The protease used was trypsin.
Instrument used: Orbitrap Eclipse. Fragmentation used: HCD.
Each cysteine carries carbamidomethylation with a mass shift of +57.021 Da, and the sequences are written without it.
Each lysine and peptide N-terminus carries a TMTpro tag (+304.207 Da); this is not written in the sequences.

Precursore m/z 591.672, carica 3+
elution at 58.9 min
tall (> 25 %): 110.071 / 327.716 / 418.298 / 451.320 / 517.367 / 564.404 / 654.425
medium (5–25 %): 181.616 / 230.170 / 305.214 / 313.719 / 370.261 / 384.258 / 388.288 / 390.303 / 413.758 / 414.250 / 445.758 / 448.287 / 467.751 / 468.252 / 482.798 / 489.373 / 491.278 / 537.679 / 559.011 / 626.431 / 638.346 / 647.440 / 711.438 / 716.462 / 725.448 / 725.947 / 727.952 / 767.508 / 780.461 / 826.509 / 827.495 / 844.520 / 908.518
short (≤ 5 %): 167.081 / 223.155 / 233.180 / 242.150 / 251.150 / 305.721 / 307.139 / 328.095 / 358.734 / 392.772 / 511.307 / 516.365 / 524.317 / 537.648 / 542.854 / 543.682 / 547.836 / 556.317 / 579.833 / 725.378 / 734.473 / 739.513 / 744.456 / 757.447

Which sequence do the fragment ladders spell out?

With m/z 591.672 and charge 3+, the precursor has a neutral mass of 1771.994 Da.

Starting from water plus a proton (19.018), the y series reads from the C-terminus:
y1 451.320: +432.302 = K(+304.21)
y2 564.404: +113.084 = L/I
y3 711.438: +147.034 = M(+15.99)
From the final y ion to the full peptide (MH+): 1061.56 = an unresolved gap

b series | from N-terminus | start H+ (1.007):
b1 418.298: +417.291 = L/I with the terminal +304.21
b2 517.367: +99.069 = V
b3 654.425: +137.058 = H
b4 767.508: +113.083 = L/I

b 767.508 plus y 711.438 differs from the neutral mass plus two protons by 295.06 = an unresolved gap

Combined: LVHL(295.06 Da)M(+15.99)LK. These steps give only the mass of each gap. Leu and Ile weigh the same, so both are written L.

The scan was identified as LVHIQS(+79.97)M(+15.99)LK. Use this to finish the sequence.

QS(+79.97) accounts for the 295.06 gap (calc. 295.057).
Its calculated mass is 1771.992 Da, and the precursor gives 1771.994.

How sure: 99%
Fragment ions: 517.37 b2; 327.72 b3 2+; 451.32 y1; 654.43 b3; 418.30 b1; 110.07 imm H; 564.40 y2; 626.43 a3; 482.80 b6-H3PO4 2+; 384.26 b4 2+; 448.29 b5 2+; 647.44 y3-CH4SO; 767.51 b4; 305.21 tag ion; 559.01 precursor-H3PO4 3+; 780.46 y4-H3PO4; 390.30 a1; 908.52 y5-H3PO4; 711.44 y3; 489.37 a2; 223.16 int(HI-CO); 556.32 b7-H3PO4 2+; 511.31 y6-H3PO4 2+; 251.15 int(HI); 739.51 a4; 242.15 int(IQ); 579.83 y7-H3PO4 2+